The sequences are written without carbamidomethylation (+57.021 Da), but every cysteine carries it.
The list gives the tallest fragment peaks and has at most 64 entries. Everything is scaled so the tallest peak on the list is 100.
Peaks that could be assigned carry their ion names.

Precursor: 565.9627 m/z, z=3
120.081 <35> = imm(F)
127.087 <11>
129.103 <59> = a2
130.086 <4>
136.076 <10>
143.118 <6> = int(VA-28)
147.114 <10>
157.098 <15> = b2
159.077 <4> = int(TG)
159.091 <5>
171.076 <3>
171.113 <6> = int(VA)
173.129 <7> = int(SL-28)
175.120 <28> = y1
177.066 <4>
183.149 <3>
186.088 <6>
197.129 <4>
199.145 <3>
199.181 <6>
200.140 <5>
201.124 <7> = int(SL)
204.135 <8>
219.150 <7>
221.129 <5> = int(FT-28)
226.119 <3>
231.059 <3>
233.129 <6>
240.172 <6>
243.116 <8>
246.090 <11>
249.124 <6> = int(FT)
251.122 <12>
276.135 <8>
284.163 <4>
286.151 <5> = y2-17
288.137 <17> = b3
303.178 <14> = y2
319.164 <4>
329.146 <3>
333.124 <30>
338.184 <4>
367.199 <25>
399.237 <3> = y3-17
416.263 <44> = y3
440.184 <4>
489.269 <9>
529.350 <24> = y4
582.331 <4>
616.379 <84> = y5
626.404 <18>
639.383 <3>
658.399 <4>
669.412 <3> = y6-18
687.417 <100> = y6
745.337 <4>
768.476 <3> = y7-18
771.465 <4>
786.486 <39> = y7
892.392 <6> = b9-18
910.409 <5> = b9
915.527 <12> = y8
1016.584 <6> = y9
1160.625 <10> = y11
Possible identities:
1. GVMFTGSTEVASLLQR: confident
Formula: C73H122N20O24S
Precursor mass error: +0.1 ppm
Explained intensity: 67%
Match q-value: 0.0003
Precursor neutral mass: 1694.866 Da

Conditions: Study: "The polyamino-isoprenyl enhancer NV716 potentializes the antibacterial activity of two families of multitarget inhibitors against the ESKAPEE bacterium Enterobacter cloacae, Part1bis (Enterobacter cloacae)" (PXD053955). The sample was taken from Enterobacter cloacae. Conditions of this sample: strain: ATCC 23355; material: cell lysate; extract: streptavidin enrichment of click-labelled proteins. Proteolysis was carried out with trypsin. Tandem mass spectra were obtained on Q Exactive Plus. The peak lists were processed by MaxQuant, which moves fragments of known charge to their 1+ m/z.